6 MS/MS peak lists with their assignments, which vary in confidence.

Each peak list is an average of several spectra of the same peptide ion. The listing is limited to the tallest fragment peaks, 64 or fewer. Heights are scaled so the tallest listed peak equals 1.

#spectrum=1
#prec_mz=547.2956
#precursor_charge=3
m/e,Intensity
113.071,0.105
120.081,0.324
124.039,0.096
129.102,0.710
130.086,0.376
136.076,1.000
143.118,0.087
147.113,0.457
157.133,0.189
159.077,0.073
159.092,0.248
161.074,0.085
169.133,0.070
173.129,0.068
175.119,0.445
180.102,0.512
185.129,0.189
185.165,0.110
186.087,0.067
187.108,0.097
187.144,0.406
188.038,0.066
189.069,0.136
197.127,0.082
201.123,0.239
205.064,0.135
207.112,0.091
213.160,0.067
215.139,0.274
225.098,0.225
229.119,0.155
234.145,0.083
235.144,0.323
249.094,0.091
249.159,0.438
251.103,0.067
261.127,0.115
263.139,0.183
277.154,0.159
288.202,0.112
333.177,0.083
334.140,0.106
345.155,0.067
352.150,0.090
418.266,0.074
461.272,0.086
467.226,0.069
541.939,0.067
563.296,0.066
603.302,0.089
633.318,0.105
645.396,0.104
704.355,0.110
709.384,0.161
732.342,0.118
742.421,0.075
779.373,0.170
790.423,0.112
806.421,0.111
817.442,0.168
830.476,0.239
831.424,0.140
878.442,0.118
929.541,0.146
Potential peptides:
1. IM(+15.99)TSYVVGQALKADK [0.99]
Monoisotopic mass: 1638.8651 Da | Intensity explained: 31% | Residues whose order the peaks leave open: I1-M2, T3-V6, G8-Q9, A10-L11, A13-D14
Peak annotations:
  129.102 y(1)-H2O
  130.086 y(1)-NH3
  136.076 immonium Y
  147.113 y(1)
  197.127 b(2)-CH4SO
  261.127 b(2)
  333.177 y(3)
  334.140 internal TSY-H2O
  352.150 internal TSY
  461.272 y(4)
  645.396 y(6)
  830.476 y(8)
  929.541 y(9)

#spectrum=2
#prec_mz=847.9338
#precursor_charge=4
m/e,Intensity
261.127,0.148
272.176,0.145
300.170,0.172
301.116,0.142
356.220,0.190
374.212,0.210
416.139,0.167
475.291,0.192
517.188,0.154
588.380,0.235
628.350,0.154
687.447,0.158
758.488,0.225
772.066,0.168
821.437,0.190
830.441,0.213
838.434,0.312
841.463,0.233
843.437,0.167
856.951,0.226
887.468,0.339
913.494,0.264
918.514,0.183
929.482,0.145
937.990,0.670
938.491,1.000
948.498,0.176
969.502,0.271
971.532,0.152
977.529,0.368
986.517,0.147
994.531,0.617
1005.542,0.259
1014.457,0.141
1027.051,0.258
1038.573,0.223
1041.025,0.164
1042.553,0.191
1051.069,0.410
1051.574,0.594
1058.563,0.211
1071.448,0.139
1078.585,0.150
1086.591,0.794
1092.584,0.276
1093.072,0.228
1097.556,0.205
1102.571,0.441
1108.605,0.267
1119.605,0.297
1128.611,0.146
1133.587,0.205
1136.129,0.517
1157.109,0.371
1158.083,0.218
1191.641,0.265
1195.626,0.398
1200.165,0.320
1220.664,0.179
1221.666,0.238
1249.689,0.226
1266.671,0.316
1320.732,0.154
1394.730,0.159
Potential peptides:
1. IN(+0.98)TLPGFTN(+0.98)ISM(+15.99)YPKLWQASGLGYTDLITR [0.60]
Peak annotations:
  300.170 y(5)-H2O++
  838.434 y(15)-H2O++
  843.437 prec-H2O++++
  938.491 y(8)
  1051.574 y(9)
  1092.584 y(29)+++
  1097.556 b(19)++
  1108.605 y(10)
  1195.626 y(11)
  1266.671 y(12)
  1394.730 y(13)

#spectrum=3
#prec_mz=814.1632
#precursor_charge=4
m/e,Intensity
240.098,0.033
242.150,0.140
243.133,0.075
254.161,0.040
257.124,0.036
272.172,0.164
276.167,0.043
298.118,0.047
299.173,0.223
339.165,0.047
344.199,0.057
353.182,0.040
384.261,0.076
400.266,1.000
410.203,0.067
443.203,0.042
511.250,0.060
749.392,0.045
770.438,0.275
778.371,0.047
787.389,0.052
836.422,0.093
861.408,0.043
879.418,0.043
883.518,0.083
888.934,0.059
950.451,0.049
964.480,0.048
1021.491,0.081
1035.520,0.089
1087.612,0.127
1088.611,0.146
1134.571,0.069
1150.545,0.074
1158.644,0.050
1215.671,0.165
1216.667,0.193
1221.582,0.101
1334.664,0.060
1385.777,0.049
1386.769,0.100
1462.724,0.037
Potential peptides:
1. IVMPPKPDENTAALWQQLADAQSSFDPRK [0.90]
Monoisotopic mass: 3252.6237 Da | Intensity explained: 47% | Residues whose order the peaks leave open: I1-M3, P4-L14, W15-Q16, S24-D26, P27-K29
Peak annotations:
  242.150 internal QL
  254.161 internal PR
  257.124 internal QQ
  344.199 b(3)
  400.266 y(3)
  410.203 y(7)-NH3++
  443.203 internal WQQ
  749.392 y(6)
  787.389 y(14)-NH3++
  836.422 y(7)
  888.934 y(15)++
  964.480 y(8)
  1035.520 y(9)
  1150.545 y(10)
  1221.582 y(11)
  1334.664 y(12)
  1462.724 y(13)

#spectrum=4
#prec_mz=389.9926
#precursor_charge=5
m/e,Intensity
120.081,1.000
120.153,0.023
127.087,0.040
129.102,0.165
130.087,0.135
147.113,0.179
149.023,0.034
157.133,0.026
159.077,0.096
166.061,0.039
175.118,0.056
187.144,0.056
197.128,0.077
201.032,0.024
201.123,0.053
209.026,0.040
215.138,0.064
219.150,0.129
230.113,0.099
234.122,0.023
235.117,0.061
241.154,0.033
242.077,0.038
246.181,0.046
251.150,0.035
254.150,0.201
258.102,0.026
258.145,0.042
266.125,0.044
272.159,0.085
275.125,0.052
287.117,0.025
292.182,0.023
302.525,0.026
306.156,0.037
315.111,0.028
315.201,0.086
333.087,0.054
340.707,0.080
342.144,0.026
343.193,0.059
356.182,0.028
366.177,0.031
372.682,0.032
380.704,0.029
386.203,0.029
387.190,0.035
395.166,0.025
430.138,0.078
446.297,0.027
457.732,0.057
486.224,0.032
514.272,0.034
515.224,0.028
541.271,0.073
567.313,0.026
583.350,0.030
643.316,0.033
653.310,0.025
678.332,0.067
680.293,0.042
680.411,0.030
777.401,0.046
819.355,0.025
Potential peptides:
1. ITGAFPGC(+57.02)DIHVHHQEK [0.99]
Monoisotopic mass: 1944.9265 Da | Intensity explained: 71% | Residues whose order the peaks leave open: I1-T2, P6-D9, H14-E16
Peak annotations:
  120.081 immonium F
  129.102 y(1)-H2O
  130.087 y(1)-NH3
  147.113 y(1)
  159.077 internal TG
  187.144 a(2)
  197.128 b(2)-H2O
  215.138 b(2)
  230.113 internal TGA
  251.150 internal IH
  254.150 b(3)-H2O
  258.145 y(2)-H2O
  266.125 internal HQ
  272.159 b(3)
  275.125 internal HH
  315.111 internal PGC(+57.02)
  315.201 a(4)
  333.087 internal GC(+57.02)D
  343.193 b(4)
  366.177 internal DIH
  386.203 y(3)-H2O
  387.190 y(3)-NH3
  395.166 internal HQE
  430.138 internal PGC(+57.02)D
  457.732 y(7)++
  486.224 y(12)+++
  514.272 y(8)++
  541.271 y(4)
  678.332 y(5)
  777.401 y(6)

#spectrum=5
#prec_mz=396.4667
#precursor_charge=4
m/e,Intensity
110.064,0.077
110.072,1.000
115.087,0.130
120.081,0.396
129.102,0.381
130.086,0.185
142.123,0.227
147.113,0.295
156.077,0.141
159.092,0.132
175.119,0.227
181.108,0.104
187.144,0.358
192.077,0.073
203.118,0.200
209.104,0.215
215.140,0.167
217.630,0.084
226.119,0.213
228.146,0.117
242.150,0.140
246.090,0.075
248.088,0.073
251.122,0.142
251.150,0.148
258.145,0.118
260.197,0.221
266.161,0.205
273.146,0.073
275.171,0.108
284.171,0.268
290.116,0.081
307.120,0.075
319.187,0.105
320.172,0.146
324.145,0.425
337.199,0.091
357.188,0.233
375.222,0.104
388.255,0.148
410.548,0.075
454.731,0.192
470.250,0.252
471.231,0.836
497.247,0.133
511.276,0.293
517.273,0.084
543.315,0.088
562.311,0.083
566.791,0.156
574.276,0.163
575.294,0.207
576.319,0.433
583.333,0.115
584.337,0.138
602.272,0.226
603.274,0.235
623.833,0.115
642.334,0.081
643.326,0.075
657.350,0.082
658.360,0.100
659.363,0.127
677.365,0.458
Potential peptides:
1. KAHPQLAEEFTRR [0.99]
Monoisotopic mass: 1581.8376 Da | Intensity explained: 26% | Residues whose order the peaks leave open: K1-H3, A7-R12
Peak annotations:
  110.072 immonium H
  120.081 immonium F
  175.119 y(1)
  217.630 b(4)++
  273.146 b(5)-NH3++
  319.187 b(3)-H2O
  320.172 b(3)-NH3
  337.199 b(3)
  454.731 y(7)++
  470.250 b(12)+++
  511.276 y(8)++
  562.311 b(5)
  566.791 y(9)-NH3++
  623.833 y(10)++

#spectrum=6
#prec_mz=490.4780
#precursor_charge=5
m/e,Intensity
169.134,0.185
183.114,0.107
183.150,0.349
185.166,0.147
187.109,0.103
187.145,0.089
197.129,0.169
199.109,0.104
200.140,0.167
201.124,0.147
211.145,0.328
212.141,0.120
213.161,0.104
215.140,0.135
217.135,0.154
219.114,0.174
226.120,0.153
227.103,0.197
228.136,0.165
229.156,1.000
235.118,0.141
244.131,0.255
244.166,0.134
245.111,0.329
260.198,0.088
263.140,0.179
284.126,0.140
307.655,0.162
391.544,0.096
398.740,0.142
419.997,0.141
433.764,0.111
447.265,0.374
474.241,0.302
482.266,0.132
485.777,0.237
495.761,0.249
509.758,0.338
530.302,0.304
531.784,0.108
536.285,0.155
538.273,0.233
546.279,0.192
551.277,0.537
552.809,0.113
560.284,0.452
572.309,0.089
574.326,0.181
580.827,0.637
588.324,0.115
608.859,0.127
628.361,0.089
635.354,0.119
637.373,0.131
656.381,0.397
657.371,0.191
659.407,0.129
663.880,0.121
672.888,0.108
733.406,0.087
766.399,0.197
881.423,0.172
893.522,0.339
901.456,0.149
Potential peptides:
1. ITDHKLPEGIALTFRVPEGNIK [0.90]
Monoisotopic mass: 2447.3536 Da | Intensity explained: 19% | Residues whose order the peaks leave open: I1-T2, D3-K5, L6-I10, F14-N20, I21-K22
Peak annotations:
  187.145 a(2)
  197.129 b(2)-H2O
  199.109 b(5)+++
  215.140 b(2)
  260.198 y(2)
  284.126 internal PEG
  530.302 y(9)++
  552.809 b(10)++
  572.309 y(10)-NH3++
  580.827 y(10)++
  588.324 b(11)++
  628.361 y(11)-H2O++
  637.373 y(11)++
  663.880 y(12)-H2O++
  672.888 y(12)++

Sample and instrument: Sample species: Escherichia coli. The method of fragmentation was HCD.